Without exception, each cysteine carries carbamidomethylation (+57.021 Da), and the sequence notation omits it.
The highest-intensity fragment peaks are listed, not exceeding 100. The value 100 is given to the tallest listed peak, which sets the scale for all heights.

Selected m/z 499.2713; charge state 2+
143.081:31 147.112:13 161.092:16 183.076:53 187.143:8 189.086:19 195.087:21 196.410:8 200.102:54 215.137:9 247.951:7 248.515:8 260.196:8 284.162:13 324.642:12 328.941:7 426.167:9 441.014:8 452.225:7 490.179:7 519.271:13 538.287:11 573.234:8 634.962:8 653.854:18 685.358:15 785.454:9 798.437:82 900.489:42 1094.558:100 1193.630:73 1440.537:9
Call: AQLFDYLK
P(correct): 99%
Mods: none; Molecular formula: C48H72N10O13; Precursor error: +0.0 ppm; Share of listed intensity explained: 35%; Protein match: Nop domain-containing protein (nol-58, O45012); Residues: 267-274; Measured neutral mass: 996.528 Da; Order not fixed by the main ion series: A1-Q2, D5-Y6
Matched peaks: y1 at 147.112; b2-NH3 at 183.076; b2 at 200.102; y2 at 260.196; int FDY at 426.167; y4 at 538.287; y5 at 685.358; y6 at 798.437

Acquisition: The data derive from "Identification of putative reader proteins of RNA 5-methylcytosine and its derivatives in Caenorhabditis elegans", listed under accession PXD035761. Sample: Caenorhabditis elegans. Sample conditions: material: whole worm lysate, RNA bait pulldown; time: gravid adult; medium: NGM plates with E. coli HB101. Proteins were subjected to digestion with trypsin. MS/MS acquired on Q Exactive. Peaks come from MaxQuant's processed lists, in which most multiply charged fragments are given as 1+.